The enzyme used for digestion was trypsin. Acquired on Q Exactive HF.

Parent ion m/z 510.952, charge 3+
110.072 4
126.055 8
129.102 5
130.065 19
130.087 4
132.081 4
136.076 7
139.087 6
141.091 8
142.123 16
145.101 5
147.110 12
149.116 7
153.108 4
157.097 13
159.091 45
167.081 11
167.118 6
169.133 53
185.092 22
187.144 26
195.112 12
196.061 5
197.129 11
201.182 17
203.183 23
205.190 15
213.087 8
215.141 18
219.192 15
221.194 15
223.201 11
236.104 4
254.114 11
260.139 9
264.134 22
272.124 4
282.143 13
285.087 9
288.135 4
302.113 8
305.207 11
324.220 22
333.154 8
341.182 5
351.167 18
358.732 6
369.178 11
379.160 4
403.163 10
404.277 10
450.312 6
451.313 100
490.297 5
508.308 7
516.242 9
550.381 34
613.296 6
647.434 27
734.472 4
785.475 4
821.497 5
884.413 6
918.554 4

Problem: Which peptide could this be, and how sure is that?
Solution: ITWDPPSSPVK(itraq8) (99%)

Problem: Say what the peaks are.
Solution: 451.313 [y1+], 159.091 [imm W], 550.381 [y2+], 647.434 [y3+], 187.144 [a2+], 324.220 [y3++], 264.134 [internal PPS-H2O], 215.141 [b2+], 282.143 [internal PPS], 254.114 [internal PSS-H2O], 369.178 [internal PPSS], 197.129 [b2-H2O+], 403.163 [internal TWD], 516.242 [b4+], 508.308 [y7++], 613.296 [b5+], 358.732 [y4-H2O++], 884.413 [b8+], 821.497 [y5+], 918.554 [y6+], 272.124 [internal PSS], 734.472 [y4+]

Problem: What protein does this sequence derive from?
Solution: Collagen alpha-1(XIV) chain (COL14A1, A0A452FPV4), residues 848 to 858; it is shared, with other genes numbering 7.

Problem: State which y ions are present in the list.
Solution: y1, y2, y3, y4, y5, y6 and y7.

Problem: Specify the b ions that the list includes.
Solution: b2, b4, b5 and b8.